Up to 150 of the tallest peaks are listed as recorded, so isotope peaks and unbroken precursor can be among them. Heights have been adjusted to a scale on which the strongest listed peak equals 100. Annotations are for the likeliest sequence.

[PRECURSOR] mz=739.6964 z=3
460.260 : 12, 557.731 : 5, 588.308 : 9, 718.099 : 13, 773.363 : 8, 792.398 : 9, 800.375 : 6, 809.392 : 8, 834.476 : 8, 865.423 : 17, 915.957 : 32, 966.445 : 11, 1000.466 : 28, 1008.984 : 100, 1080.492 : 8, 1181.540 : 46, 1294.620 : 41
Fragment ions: 588.31 = y5; 773.36 = y13^2+; 792.40 = y7; 800.38 = y14-NH3^2+; 865.42 = y15^2+; 915.96 = y16^2+; 966.45 = y8; 1000.47 = y18-NH3^2+; 1008.98 = y18^2+; 1080.49 = y9; 1181.54 = y10; 1294.62 = y11
Interpretation: SLGETLANHLTNC[Propionamide]GFQSTPR
How sure: strong, 90%
Calculated monoisotopic mass: 2216.0644 Da
Precursor error: +1.3 ppm
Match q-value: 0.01
Observed mass: 2216.067 Da

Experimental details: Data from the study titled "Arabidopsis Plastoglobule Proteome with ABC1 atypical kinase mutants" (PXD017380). Sample source (organism): Arabidopsis thaliana. Sample details: strain: Col-0; time: 2.5 weeks growth; medium: soil, 16 hour photoperiod. Digestion: trypsin. Recorded on Q Exactive.